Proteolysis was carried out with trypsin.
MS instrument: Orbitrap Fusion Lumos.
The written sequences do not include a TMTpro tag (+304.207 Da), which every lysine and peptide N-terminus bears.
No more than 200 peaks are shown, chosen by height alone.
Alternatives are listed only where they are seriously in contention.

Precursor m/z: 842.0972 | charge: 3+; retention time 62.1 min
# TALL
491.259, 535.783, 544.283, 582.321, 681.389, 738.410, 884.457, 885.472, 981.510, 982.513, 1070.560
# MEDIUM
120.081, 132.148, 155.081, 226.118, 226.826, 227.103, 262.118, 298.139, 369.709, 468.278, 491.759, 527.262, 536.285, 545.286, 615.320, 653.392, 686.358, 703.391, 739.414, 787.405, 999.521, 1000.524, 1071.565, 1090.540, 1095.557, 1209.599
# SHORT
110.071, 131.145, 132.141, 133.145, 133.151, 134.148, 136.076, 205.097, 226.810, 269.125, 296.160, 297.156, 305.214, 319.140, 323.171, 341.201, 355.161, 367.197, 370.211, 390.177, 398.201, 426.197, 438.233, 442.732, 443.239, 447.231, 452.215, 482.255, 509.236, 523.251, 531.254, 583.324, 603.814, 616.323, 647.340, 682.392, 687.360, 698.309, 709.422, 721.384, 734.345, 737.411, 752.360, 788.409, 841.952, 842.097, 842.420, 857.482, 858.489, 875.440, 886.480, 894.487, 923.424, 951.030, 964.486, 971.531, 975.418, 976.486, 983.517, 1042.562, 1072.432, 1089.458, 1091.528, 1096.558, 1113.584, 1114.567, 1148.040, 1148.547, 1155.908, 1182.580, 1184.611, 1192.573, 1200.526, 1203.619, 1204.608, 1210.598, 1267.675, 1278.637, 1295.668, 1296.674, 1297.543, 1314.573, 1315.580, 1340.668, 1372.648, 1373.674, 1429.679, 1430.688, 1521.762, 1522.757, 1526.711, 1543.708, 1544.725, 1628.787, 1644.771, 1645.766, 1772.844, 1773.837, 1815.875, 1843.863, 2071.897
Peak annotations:
110.071  imm H
131.145  reporter
132.141  reporter
132.148  reporter
133.145  reporter
133.151  reporter
134.148  reporter
136.076  imm Y
305.214  whole tag
686.358  y7-NH3+
687.360  y7-NH3+ M+1
703.391  y7+
709.422  b3+
842.097  precursor+++
875.440  y9+
976.486  y10+
981.510  b6-NH3+
982.513  b6-NH3+ M+1
983.517  b6-NH3+ M+2
1090.540  y11+
1095.557  b7-H2O+
1096.558  b7-H2O+ M+1
1113.584  b7+
1184.611  b8+
1203.619  y12+
1340.668  y13+
1526.711  y15+
1815.875  y18+
ID: IYQSTTN(+0.98)AHINTGDGVGMAIR 15%; else IYQ(+0.98)STTNAHINTGDGVGMAIR 10%; else IYQSTTN(+0.98)AHINTGDGVGMALR 5%; else none of these 70%
Neutral mass: 2523.270 Da